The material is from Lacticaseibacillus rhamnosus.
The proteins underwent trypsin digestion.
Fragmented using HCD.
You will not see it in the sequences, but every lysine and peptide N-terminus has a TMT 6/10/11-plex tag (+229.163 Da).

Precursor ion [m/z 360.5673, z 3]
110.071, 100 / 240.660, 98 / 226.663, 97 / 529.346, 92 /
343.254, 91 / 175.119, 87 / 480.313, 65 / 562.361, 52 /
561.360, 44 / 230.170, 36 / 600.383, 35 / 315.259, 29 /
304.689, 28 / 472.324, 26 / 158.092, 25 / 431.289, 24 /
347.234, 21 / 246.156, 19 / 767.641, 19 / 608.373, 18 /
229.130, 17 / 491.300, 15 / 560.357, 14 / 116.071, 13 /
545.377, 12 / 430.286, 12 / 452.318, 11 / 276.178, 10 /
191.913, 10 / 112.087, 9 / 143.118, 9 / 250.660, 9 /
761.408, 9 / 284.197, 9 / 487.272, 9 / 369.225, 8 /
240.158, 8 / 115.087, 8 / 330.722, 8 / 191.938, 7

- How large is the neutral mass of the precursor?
  1078.680 Da, i.e. (m/z − 1.00728) × 3.

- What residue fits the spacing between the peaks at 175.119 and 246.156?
  The two peaks differ by 71.037; this matches alanine (A), residue mass 71.037.

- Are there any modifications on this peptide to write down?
  The answer is no.

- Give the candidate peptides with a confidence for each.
  IHAGILAR
Chance of being right: 0.99
Next best: none

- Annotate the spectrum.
  175.119  y1
246.156  y2
472.324  y4
529.346  y5
600.383  y6
369.225  y7(2+)
343.254  b1
480.313  b2
240.660  b2(2+)
276.178  b3(2+)
608.373  b4
304.689  b4(2+)
158.092  y1-NH3
229.130  y2-NH3
315.259  a1
452.318  a2
284.197  GIL internal
110.071  imm(H)
112.087  imm(R-NH3)
230.170  intact tag

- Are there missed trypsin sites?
  Missed cleavages: none.

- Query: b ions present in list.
  b1, b2, b3 and b4.

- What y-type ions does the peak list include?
  y1, y2, y4, y5, y6 and y7.